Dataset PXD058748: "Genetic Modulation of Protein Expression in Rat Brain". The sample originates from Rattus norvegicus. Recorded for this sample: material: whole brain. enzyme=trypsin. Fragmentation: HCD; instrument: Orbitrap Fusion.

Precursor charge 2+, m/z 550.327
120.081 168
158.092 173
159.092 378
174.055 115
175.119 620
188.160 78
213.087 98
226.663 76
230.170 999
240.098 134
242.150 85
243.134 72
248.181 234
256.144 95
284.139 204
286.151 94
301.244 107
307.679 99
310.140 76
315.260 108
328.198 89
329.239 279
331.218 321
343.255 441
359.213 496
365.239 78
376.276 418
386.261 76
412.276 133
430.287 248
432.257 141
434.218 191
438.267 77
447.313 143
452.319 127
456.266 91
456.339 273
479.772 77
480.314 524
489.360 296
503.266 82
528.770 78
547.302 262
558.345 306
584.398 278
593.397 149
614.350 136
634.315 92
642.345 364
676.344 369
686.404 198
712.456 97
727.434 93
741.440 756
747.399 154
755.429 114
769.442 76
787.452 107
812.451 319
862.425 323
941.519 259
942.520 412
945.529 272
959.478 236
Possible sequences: {"(tmt)-EPWIGLR": "firm"}
Mods: a TMT 6/10/11-plex tag on the N-terminus
Formula: C49[13C]4H83N12[15N]O12
Intensity explained: 35%
Cleavages seen: 6 of 6
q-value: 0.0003
Residues the ladder does not order: none
Matched peaks:
  230.170 whole tag
  741.440 y6
  175.119 y1
  359.213 b1
  159.092 imm W
  642.345 b3
  331.218 a1
  812.451 b5
  158.092 y1-NH3
  614.350 a3
  755.429 b4
  727.434 a4
  456.266 b2
  328.198 y3-NH3